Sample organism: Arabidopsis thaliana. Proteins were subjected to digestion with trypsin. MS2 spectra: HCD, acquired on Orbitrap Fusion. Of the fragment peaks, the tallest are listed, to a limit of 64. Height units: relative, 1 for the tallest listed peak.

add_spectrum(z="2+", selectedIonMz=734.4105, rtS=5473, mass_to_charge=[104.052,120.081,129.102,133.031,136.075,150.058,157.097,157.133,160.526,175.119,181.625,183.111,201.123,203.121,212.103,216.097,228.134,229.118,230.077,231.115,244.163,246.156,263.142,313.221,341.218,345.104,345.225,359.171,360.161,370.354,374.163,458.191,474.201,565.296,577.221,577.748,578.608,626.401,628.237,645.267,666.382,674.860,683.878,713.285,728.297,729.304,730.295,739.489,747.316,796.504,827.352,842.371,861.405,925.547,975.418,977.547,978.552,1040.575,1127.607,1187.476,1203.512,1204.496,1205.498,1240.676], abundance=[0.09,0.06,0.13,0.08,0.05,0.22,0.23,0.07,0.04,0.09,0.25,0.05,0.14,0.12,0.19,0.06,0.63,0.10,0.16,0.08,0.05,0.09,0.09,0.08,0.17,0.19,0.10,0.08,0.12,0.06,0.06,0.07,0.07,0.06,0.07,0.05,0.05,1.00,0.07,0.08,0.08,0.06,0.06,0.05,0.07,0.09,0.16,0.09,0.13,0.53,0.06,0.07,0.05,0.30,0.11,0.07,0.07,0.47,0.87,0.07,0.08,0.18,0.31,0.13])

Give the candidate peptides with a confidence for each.
GVALSDEGLPAIVAR (0.99)

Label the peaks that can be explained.
626.40,y_6
1127.61,y_11
228.13,b_3
796.50,y_8
1040.58,y_10
925.55,y_9
157.10,b_2
341.22,b_4
201.12,int(LS)
1240.68,y_12
129.10,a_2
345.23,y_3
175.12,y_1
739.49,y_7
246.16,y_2
313.22,a_4
183.11,int(LS-H2O)

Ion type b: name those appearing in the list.
b2, b3 and b4.

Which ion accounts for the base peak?
The ion observed at m/z 626.401 is y_6. It represents the last 6 residues (PAIVAR), charge 1+.

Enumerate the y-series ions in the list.
y1, y2, y3, y6, y7, y8, y9, y10, y11 and y12.

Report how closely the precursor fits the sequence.
The calculated m/z equals 734.4119; accordingly, the error equals -1.9 ppm.